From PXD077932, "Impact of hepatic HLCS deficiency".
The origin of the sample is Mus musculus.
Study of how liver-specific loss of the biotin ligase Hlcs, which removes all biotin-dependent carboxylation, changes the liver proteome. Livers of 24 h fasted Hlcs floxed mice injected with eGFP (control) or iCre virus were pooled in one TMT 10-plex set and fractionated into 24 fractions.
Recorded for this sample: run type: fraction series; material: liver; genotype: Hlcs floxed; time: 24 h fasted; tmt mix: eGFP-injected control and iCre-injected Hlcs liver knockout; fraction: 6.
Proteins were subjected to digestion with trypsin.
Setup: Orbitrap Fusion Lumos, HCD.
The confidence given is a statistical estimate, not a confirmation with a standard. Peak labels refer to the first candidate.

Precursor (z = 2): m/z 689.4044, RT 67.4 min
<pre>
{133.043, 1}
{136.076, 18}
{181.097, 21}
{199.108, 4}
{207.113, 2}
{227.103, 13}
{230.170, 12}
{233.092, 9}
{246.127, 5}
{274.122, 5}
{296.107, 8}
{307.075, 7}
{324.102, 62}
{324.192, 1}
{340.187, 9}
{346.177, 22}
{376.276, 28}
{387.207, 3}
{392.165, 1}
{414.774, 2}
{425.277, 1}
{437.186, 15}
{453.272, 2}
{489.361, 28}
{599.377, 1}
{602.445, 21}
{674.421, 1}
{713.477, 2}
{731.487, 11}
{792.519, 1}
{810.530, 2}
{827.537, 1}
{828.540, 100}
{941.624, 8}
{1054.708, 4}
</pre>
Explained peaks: 828.540: y5 | 324.102: b2 | 489.361: y2 | 376.276: y1 | 602.445: y3 | 136.076: imm(Y) | 437.186: b3 | 227.103: int(PE) | 230.170: cleaved tag | 731.487: y4 | 340.187: int(LPE) | 296.107: a2 | 941.624: y6 | 274.122: int(C(+57.02)L) | 246.127: int(C(+57.02)L-CO) | 199.108: int(PE-CO) | 1054.708: y7 | 387.207: int(C(+57.02)LL) | 810.530: y5-H2O | 713.477: y4-H2O | 453.272: int(LLPE) | 414.774: y5^2 | 133.043: imm(C(cam))
Hits:
  YC(+57.02)LLPEILK(+229.16) (prob. 99%)
Mods: carbamidomethylation on C2 and a TMT 6/10/11-plex tag on K9
Elemental formula: C62[13C]4H109N12[15N]O16S
Monoisotopic mass: 1376.7940 Da
Precursor mass error: +0.1 ppm
Observed mass: 1376.794 Da